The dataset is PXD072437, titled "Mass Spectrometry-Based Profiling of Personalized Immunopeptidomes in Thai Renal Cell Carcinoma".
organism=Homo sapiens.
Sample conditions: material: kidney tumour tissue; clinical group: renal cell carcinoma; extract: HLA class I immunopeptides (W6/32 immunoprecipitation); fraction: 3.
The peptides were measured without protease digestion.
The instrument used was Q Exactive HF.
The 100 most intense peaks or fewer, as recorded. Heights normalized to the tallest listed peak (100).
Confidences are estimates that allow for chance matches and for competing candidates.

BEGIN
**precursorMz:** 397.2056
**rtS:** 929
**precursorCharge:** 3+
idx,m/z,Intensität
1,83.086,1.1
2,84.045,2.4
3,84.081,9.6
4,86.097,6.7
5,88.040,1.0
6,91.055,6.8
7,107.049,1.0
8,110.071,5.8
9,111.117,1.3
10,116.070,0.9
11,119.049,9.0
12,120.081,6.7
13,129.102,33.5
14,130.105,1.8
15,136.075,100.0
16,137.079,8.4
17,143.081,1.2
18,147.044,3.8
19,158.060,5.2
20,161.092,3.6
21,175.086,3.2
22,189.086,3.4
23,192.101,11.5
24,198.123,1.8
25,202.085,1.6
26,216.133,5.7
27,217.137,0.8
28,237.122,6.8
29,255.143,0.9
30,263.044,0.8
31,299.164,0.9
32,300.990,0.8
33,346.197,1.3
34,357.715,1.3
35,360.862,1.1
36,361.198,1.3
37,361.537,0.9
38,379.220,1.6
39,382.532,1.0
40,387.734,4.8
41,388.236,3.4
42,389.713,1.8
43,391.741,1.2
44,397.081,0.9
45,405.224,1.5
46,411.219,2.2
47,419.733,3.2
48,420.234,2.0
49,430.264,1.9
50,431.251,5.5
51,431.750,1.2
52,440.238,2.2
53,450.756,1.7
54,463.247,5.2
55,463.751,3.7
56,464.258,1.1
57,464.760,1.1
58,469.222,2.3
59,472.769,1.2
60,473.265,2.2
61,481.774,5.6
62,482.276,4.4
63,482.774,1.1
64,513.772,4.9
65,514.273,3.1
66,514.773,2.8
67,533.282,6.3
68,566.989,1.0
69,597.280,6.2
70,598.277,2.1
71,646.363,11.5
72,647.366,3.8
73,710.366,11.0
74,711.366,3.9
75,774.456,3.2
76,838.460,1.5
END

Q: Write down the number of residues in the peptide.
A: 9 amino acid residues.

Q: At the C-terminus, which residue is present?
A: Phenylalanine, F.

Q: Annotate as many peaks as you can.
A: y3 +RM(+15.99)F 469.222, y4 +Q 597.280, y5 +L 710.366, y6 +K 838.460, y6++ 419.733, y7++ +S 463.247, y8++ +T 513.772, b6++ 361.198, y3-CH4SO 405.224, y4-CH4SO 533.282, y5-CH4SO 646.363, y6-CH4SO 774.456, y6-CH4SO++ 387.734, y6-NH3++ 411.219, y7-CH4SO++ 431.251, y8-CH4SO++ 481.774, a2 237.122, internal TS-CO 161.092, internal TS 189.086, internal SK-H2O 198.123, internal SK 216.133, internal TSKL 430.264, immonium Q-NH3 84.045, immonium K-NH3 84.081, immonium L/I 86.097, immonium F 120.081, immonium Y 136.075, immonium Y 13C 137.079, internal SK 13C 217.137, y6-CH4SO++ 13C 388.236, y6++ 13C 420.234, y7-CH4SO++ 13C 431.750, y7++ 13C 463.751, y7++ 13C2 464.258, y7++ 13C3 464.760, y8-CH4SO++ 13C 482.276, y8-CH4SO++ 13C2 482.774, y8++ 13C 514.273, y8++ 13C2 514.773, y4 13C 598.277, y5-CH4SO 13C 647.366, y5 13C 711.366

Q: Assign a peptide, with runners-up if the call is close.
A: YTSKLQRM(+15.99)F
Certainty: firm, 99%

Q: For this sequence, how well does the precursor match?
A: The computed m/z is 397.2060; the error is therefore -1.0 ppm.

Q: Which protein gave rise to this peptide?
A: Cullin-1 (CUL1, Q13616), residues 500 to 508.